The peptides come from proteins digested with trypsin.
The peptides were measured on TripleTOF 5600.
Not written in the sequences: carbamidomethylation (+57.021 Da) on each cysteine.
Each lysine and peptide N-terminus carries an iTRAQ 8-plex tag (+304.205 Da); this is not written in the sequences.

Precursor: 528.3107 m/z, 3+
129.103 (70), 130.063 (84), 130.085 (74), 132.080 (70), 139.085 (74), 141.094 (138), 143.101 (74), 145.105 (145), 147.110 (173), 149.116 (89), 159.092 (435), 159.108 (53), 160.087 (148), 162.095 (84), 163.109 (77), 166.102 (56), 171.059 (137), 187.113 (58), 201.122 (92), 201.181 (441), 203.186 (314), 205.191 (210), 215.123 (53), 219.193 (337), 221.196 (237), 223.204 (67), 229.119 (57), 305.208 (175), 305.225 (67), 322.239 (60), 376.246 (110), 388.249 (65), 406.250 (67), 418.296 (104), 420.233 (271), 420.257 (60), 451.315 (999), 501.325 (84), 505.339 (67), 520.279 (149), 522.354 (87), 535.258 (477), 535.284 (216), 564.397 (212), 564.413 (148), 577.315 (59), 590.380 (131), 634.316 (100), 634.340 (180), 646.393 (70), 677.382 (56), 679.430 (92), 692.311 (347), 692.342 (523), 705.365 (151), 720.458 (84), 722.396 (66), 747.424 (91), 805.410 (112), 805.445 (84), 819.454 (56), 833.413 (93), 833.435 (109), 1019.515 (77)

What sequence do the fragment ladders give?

The precursor ion at m/z 528.3107 carries charge 3+, so its neutral mass is 1581.910 Da.

b ladder from the N-terminus, baseline proton = 1.007:
b1 420.233: +419.226 = D with the terminal +304.21
b2 535.258: +115.025 = D
b3 634.340: +99.082 = V
b4 705.365: +71.025 = A
b5 833.435: +128.070 = Q
b6 1019.515: +186.080 = W
How far from the last b ion to MH+ minus water? 545.39 = possibly K(+304.21) + L/I (order not shown)

That gives DDVAQW[gap 545.39]; these steps do not settle the rest.

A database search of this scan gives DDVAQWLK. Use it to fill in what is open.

LK(itraq8) accounts for the 545.39 gap (calc. 545.384).
Its calculated mass is 1581.898 Da, and the precursor gives 1581.910.

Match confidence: 90%
Ion assignments: 451.32: y(1); 564.40: y(2); 420.23: b(1); 535.26: b(2); 634.34: b(3); 705.37: b(4); 833.44: b(5); 1019.52: b(6); 159.09: imm(W); 305.21: tag ion